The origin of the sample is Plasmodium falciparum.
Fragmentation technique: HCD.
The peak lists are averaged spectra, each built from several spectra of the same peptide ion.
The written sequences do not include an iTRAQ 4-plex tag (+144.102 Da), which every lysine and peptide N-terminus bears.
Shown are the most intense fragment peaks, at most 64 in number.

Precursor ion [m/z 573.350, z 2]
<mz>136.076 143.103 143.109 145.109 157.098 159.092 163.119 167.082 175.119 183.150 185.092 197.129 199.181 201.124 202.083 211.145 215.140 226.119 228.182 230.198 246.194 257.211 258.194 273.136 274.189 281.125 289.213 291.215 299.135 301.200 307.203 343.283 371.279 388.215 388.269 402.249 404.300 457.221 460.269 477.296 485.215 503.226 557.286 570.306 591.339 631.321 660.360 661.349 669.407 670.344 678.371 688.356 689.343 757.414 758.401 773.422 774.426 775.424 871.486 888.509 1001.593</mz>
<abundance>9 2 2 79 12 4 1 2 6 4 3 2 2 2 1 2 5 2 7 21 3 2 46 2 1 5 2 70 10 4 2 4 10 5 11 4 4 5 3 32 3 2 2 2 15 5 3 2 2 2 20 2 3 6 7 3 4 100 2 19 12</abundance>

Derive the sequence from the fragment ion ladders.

With m/z 573.350 and charge 2+, the precursor has a neutral mass of 1144.685 Da.

Start at 19.018 (water plus a proton) and follow the y series from the C-terminus:
y1 291.215: +272.197 = K(+144.10)
y2 477.296: +186.081 = W
y3 591.339: +114.043 = N
y4 678.371: +87.032 = S
y5 775.424: +97.053 = P
y6 888.509: +113.085 = L/I
What remains between the final y ion and the whole peptide (MH+)? 257.18 = L/I with the terminal +144.10

Reading the b ions from the N-terminus, with a proton (1.007) as the start:
b1 258.194: +257.187 = L/I with the terminal +144.10
b2 371.279: +113.085 = L/I
b 669.407: +298.128 = residues not identified by this step
From the end of the b ladder to the whole peptide (MH+, less water): 458.28 = a gap, perhaps K(+144.10) + W

LLPSNWK is the matched peptide, and its calculated mass is 1144.685 Da. The steps do not tell L from I, so the letters chosen there are not shown by the ladders.

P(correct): 99%
Marked peaks:
- 291.215: y1
- 477.296: y2
- 591.339: y3
- 678.371: y4
- 775.424: y5
- 388.215: y5 2+
- 888.509: y6
- 258.194: b1
- 371.279: b2
- 669.407: b5
- 274.189: y1-NH3
- 460.269: y2-NH3
- 660.360: y4-H2O
- 661.349: y4-NH3
- 757.414: y5-H2O
- 758.401: y5-NH3
- 871.486: y6-NH3
- 230.198: a1
- 343.283: a2
- 157.098: internal PS-CO
- 167.082: internal PS-H2O
- 183.150: internal LP-CO
- 185.092: internal PS
- 202.083: internal SN
- 211.145: internal LP
- 281.125: internal PSN-H2O
- 299.135: internal PSN
- 485.215: internal PSNW
- 159.092: Imm-W
- 145.109: tag ion